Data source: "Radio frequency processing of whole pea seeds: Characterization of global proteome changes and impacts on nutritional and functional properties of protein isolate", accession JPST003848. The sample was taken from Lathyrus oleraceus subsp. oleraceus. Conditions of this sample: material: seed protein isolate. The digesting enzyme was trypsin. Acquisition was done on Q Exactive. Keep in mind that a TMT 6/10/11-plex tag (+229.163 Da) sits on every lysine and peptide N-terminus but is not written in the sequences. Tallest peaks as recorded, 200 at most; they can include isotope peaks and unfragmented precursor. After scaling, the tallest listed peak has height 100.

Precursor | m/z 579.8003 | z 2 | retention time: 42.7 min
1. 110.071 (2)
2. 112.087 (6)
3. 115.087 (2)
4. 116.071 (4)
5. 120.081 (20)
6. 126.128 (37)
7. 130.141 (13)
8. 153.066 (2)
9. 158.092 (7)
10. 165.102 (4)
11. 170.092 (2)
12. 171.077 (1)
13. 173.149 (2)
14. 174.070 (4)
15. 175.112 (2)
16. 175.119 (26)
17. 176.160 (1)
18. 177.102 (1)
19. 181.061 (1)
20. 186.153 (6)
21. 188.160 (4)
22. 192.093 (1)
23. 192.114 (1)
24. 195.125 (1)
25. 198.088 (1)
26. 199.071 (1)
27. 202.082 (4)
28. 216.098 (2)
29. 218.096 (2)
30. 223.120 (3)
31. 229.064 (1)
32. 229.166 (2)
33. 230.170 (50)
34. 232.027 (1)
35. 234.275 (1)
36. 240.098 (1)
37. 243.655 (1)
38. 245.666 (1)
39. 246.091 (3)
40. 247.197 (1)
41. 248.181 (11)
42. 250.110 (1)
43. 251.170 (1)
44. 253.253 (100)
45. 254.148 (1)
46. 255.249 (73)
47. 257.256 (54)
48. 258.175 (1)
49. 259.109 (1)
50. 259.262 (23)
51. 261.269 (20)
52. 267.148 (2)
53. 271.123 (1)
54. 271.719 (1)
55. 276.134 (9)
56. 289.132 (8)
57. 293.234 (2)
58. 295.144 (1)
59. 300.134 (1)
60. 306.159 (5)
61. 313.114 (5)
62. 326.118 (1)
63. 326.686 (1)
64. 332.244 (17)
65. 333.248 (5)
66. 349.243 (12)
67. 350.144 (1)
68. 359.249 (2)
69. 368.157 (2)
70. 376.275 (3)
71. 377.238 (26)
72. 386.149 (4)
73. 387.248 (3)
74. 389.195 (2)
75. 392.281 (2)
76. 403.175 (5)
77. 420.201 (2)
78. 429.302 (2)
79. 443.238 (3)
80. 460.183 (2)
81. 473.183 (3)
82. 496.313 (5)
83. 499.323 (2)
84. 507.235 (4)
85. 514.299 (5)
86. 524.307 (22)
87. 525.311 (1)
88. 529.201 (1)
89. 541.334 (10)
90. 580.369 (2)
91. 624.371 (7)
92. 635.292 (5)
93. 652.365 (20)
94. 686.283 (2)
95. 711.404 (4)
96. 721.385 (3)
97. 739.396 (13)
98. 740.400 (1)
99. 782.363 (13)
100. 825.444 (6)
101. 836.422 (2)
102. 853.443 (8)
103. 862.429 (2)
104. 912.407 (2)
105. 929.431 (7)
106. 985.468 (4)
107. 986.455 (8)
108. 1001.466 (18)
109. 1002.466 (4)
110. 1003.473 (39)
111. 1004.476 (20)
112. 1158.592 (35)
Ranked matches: {"FFQSNMR": "firm, 99%"}
PTMs: only the fixed ones
Elemental formula: C49[13C]4H80N13[15N]O13S
Calculated monoisotopic mass: 1157.5855 Da
Mass error: +0.5 ppm
Measured neutral mass: 1157.586 Da
Marked peaks: imm R-17 at 112.087, imm F at 120.081, reporter ion at 126.128, reporter ion at 130.141, y1-17 at 158.092, y1 at 175.119, intact tag at 230.170, y2-17 at 289.132, y2 at 306.159, a1 at 349.243, b1 at 377.238, y3-17 at 403.175, y3 at 420.201, a2 at 496.313, y4 at 507.235, b2 at 524.307, b2 iso1 at 525.311, a3 at 624.371, y5 at 635.292, b3 at 652.365, a4 at 711.404, b4-18 at 721.385, b4 at 739.396, b4 iso1 at 740.400, y6 at 782.363, a5 at 825.444, b5-17 at 836.422, b5 at 853.443, p at 1158.592